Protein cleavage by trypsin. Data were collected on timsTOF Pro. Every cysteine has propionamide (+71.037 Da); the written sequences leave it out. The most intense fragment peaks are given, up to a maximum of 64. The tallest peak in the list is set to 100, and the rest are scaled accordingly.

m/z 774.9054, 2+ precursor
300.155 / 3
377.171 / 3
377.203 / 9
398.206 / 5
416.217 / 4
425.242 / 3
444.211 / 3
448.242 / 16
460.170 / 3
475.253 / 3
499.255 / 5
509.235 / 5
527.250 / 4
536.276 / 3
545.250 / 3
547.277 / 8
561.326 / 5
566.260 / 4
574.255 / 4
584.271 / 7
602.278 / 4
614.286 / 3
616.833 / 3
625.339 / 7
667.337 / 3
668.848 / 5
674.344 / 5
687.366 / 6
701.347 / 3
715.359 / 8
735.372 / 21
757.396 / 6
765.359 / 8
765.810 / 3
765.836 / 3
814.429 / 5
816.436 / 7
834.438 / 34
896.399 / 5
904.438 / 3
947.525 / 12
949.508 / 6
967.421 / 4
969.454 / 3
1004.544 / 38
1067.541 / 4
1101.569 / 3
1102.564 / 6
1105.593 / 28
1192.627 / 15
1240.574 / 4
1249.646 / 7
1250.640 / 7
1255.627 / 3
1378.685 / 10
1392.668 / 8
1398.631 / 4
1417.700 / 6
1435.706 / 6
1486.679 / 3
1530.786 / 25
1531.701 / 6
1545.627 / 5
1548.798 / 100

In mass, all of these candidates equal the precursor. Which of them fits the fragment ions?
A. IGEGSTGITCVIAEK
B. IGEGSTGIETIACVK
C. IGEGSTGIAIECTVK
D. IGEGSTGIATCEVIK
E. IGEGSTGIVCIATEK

The peptide is IGEGSTGIVCIATEK (E).

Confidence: 99%
Identified fragments: 377.203 (y3); 448.242 (y4); 561.326 (y5); 735.372 (y6); 834.438 (y7); 947.525 (y8); 1004.544 (y9); 1105.593 (y10); 1192.627 (y11); 1249.646 (y12); 1378.685 (y13); 1435.706 (y14); 300.155 (b3); 444.211 (b5); 545.250 (b6); 602.278 (b7); 715.359 (b8); 814.429 (b9); 1101.569 (b11); 816.436 (y7-H2O); 1417.700 (y14-H2O); 527.250 (b6-H2O); 584.271 (b7-H2O); 1255.627 (b13-H2O); 416.217 (a5); 687.366 (a8); 1548.798 (parent); 1250.640 (y12 isotope)